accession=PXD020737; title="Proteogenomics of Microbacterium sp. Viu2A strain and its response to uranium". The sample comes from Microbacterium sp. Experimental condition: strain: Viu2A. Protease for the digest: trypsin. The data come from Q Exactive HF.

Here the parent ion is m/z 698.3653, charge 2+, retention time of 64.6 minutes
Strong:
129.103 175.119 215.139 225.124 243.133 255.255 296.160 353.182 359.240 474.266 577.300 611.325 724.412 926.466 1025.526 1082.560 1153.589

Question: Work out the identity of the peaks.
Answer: 175.119 -> y1 +R; 359.240 -> y3 +LA; 474.266 -> y4 +D; 611.325 -> y5 +H; 724.412 -> y6 +L; 926.466 -> y8 +SD; 1025.526 -> y9 +V; 1082.560 -> y10 +G; 1153.589 -> y11 +A; 577.300 -> y11²⁺; 243.133 -> b2 +EL; 225.124 -> b2-H2O; 296.160 -> b3-H2O; 353.182 -> b4-H2O; 215.139 -> a2

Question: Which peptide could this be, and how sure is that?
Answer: ELAGVSDLHDLAR
Est. probability: 99%

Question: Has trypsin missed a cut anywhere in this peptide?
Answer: No missed cleavages.

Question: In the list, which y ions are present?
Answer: y1, y3, y4, y5, y6, y8, y9, y10 and y11.

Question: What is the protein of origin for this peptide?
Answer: M18 family aminopeptidase (PWF71_14280, A0AAJ5VA27, Microbacterium maritypicum), residues 407 to 419 (not unique: other genes encoding it, 3).

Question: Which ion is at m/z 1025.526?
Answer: The annotation at m/z 1025.526 is y9, which stands for the last 9 residues (VSDLHDLAR), charge 1+.